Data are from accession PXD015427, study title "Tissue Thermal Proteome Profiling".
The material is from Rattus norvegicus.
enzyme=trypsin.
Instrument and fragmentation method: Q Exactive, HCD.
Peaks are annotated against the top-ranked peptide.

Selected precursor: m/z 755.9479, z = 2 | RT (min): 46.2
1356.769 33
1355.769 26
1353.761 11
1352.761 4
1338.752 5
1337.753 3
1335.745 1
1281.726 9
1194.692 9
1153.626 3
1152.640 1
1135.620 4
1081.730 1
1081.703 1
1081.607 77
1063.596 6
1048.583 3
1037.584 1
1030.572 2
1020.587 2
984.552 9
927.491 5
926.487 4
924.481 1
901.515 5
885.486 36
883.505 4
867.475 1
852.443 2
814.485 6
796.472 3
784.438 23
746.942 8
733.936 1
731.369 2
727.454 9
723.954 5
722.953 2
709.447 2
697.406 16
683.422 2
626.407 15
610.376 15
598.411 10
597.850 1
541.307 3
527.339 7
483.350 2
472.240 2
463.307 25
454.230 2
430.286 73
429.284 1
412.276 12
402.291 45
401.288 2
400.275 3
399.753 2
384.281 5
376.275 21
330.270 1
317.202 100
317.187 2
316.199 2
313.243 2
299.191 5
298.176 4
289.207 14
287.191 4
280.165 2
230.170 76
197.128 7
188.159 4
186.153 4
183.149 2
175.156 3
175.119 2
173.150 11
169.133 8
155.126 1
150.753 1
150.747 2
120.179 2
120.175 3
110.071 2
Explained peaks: 376.275: y1 | 463.307: y2 | 610.376: y3 | 697.406: y4 | 784.438: y5 | 885.486: y6 | 984.552: y7 | 1081.607: y8 | 541.307: y8++ | 1194.692: y9 | 597.850: y9++ | 317.202: b1 | 430.286: b2 | 527.339: b3 | 626.407: b4 | 727.454: b5 | 814.485: b6 | 901.515: b7 | 1048.583: b8 | 1135.620: b9 | 867.475: y6-H2O | 1063.596: y8-H2O | 412.276: b2-H2O | 709.447: b5-H2O | 796.472: b6-H2O | 883.505: b7-H2O | 1030.572: b8-H2O | 289.207: a1 | 402.291: a2 | 598.411: a4 | 1020.587: a8 | 746.942: p-H2O++ | 169.133: internal-PV-CO | 197.128: internal-PV | 280.165: internal-PVT-H2O | 298.176: internal-PVT | 472.240: internal-PVTSS | 230.170: intact tag
Best match: [+229.1629]-SLPVTSSFSK[+229.1629]
Posterior probability: 99%
Alternatives: none close
Chemical formula: C63[13C]8H117N13[15N]2O20; Calculated mass: 1509.8808 Da; Mass error: +0.3 ppm; Intensity explained: 77%; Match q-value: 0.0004; Taxon: Rattus norvegicus